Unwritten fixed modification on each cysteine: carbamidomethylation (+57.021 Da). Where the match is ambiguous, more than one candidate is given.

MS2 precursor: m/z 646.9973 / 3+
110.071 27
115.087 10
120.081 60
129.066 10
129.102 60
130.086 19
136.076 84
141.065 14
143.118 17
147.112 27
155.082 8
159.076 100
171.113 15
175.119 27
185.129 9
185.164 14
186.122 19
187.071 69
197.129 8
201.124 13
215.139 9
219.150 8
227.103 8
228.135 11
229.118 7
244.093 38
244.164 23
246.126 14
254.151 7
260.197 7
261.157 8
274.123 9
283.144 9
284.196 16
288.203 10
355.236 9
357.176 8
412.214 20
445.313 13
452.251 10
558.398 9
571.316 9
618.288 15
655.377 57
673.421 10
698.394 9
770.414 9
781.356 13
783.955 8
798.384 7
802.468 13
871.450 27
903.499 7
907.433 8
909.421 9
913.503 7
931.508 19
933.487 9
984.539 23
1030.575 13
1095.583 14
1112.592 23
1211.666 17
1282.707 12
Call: YPGVSNYQVEEDIGKLK
Confidence in the match: 0.99
Other candidates: n/a
Monoisotopic mass: 1937.9735 Da; Precursor error: -1.7 ppm; Share of listed intensity explained: 29%; Protein: NEDD8-activating enzyme E1 regulatory subunit (NAE1, Q13564); Position in protein: 442-458; Taxon: Homo sapiens; Precursor neutral mass: 1937.970 Da
Peak labels: 147.112: y1, 260.197: y2, 445.313: y4, 558.398: y5, 673.421: y6, 802.468: y7, 931.508: y8, 1030.575: y9, 618.288: b6, 781.356: b7, 909.421: b8, 129.102: y1-H2O, 130.086: y1-NH3, 913.503: y8-H2O, 571.316: y10-NH3++, 254.151: int. PGV, 357.176: int. QVE, 136.076: imm. Y

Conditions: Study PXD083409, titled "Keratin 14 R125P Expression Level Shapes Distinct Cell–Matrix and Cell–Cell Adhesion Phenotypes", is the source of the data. Sampled organism(s): Homo sapiens. Conditions of this sample: material: integrin adhesion complexes from keratinocytes; time: 72 h culture; extract: DTBP-crosslinked integrin adhesion complex isolation, in-gel trypsin digestion. Cleaved with trypsin. Acquired on Q Exactive HF.